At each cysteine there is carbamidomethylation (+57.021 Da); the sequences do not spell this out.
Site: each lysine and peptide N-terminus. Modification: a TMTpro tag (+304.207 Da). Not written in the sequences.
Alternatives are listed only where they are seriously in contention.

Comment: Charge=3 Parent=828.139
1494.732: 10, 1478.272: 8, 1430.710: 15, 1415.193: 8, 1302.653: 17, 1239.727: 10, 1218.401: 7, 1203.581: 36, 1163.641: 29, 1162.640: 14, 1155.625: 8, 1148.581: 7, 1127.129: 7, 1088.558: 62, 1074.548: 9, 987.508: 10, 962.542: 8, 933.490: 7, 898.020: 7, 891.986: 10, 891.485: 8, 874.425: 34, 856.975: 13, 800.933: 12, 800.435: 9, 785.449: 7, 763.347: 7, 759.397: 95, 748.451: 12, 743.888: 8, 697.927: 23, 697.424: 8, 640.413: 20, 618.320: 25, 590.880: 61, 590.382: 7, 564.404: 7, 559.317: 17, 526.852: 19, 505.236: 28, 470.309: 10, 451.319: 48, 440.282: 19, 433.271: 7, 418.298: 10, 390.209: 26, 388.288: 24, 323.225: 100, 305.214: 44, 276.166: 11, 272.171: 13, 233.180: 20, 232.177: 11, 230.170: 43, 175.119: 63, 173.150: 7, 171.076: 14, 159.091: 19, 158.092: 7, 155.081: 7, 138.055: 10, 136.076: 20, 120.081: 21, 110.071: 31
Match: KTTLQVDTLN[+0.9840]AELAAER
Match confidence: high
Runners-up: none close
PTMs: deamidation on N10
Formula: C95[13C]14H186N24[15N]4O36
Matched intensity: 43%
Backbone bonds with an ion: 11 of 16
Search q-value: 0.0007
Protein's organism: Homo sapiens
Order not fixed by the main ion series: K1-T3, L13-E16
Fragment assignments: y1-NH3 = 158.092, y1 = 175.119, tag ion = 305.214, b3(2+) = 470.309, b4(2+) = 526.852, y5 = 559.317, b5(2+) = 590.880, b6(2+) = 640.413, b7(2+) = 697.927, b8(2+) = 748.451, y7 = 759.397, y8 = 874.425, b11(2+) = 898.020, b12(2+) = 962.542, y9 = 987.508, y10 = 1088.558, y11 = 1203.581, y12 = 1302.653, y13 = 1430.710

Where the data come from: The origin of the sample is Homo sapiens. The digesting enzyme was trypsin. Fragmentation was carried out by HCD, with Orbitrap Exploris 480 as the instrument.